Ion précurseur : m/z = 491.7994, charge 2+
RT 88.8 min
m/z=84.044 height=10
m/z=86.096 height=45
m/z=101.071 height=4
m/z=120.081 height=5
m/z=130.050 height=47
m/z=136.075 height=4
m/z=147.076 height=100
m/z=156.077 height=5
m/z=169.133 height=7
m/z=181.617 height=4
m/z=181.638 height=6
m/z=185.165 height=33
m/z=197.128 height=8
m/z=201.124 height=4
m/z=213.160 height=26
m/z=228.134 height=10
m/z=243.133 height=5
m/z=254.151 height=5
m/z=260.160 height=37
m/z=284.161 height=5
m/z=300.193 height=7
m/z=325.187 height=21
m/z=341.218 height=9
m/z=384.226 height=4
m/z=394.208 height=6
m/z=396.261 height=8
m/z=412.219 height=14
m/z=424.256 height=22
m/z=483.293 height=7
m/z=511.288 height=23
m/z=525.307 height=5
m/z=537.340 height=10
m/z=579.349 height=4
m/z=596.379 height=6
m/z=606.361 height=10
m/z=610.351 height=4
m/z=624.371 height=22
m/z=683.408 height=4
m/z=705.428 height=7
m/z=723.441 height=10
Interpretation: VLSPVGAVLQ
Conf.: very strong
Runners-up: none in contention
PTMs: none
Mass error: -1.7 ppm
Cleavages seen: 5 of 9
Measured neutral mass: 981.584 Da
Stretches of unproven order: V1-L2, P4-A7
Fragment annotation:
  84.044 imm Q-NH3
  86.096 imm L/I
  101.071 imm Q
  130.050 y1-NH3
  147.076 y1
  169.133 internal PV-CO
  185.165 a2
  197.128 internal PV
  201.124 internal LS
  213.160 b2
  228.134 internal VGA
  243.133 y2-NH3
  254.151 internal PVG
  260.160 y2
  284.161 internal SPV
  300.193 b3
  325.187 internal PVGA
  341.218 y3-H2O
  424.256 internal PVGAV
  537.340 internal PVGAVL
  596.379 a7
  606.361 b7-H2O
  624.371 b7
  683.408 y7
  705.428 b8-H2O
  723.441 b8

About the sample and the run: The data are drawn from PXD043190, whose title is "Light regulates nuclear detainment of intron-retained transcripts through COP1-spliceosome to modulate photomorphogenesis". Species sampled: Arabidopsis thaliana. Experimental condition: genotype: DCS2 overexpression (YFP tag); treatment: immunoprecipitation bait DCS2 (YFP tag). The digestion used trypsin. How were the spectra acquired? On Orbitrap Fusion, using HCD.